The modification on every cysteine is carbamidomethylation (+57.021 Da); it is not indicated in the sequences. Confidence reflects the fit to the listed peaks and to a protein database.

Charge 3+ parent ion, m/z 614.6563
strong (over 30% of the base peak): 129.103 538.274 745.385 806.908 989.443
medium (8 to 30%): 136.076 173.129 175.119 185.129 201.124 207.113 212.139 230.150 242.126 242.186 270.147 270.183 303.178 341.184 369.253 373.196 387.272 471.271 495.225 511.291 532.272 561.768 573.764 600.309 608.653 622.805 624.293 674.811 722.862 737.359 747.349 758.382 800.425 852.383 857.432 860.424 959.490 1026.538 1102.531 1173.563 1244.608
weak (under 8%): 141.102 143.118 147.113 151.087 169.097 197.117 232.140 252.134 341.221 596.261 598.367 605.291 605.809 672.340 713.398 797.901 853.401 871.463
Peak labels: 175.119 (y_1), 303.178 (y_2), 737.359 (y_6), 852.383 (y_7), 989.443 (y_8), 495.225 (y_8 2+), 1102.531 (y_9), 1173.563 (y_10), 1244.608 (y_11), 622.805 (y_11 2+), 672.340 (y_12 2+), 722.862 (y_13 2+), 758.382 (y_14 2+), 806.908 (y_15 2+), 538.274 (y_15 3+), 857.432 (y_16 2+), 230.150 (b_2), 797.901 (y_15-H2O 2+), 212.139 (b_2-H2O), 608.653 (parent-H2O 3+), 141.102 (internal PA-CO), 169.097 (internal PA), 173.129 (internal TV-CO), 185.129 (internal AI), 201.124 (internal TV), 252.134 (internal TPA-H2O), 270.147 (internal TPA), 511.291 (internal PATVAA)
Rank 1: KTPATVAAIHDSAFEQR
Certainty: 99%
Modifications: none
Calculated monoisotopic mass: 1840.9432 Da
Precursor mass error: +2.1 ppm
Matched intensity: 51%
Observed mass: 1840.947 Da
Residues whose order the peaks leave open: S12-E15

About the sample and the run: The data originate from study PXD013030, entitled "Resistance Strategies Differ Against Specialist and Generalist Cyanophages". Conditions of this sample: organism: Synechococcus; treatment: cyanophage infection. Digest: trypsin. Instrument used: Q Exactive. Fragmentation used: HCD.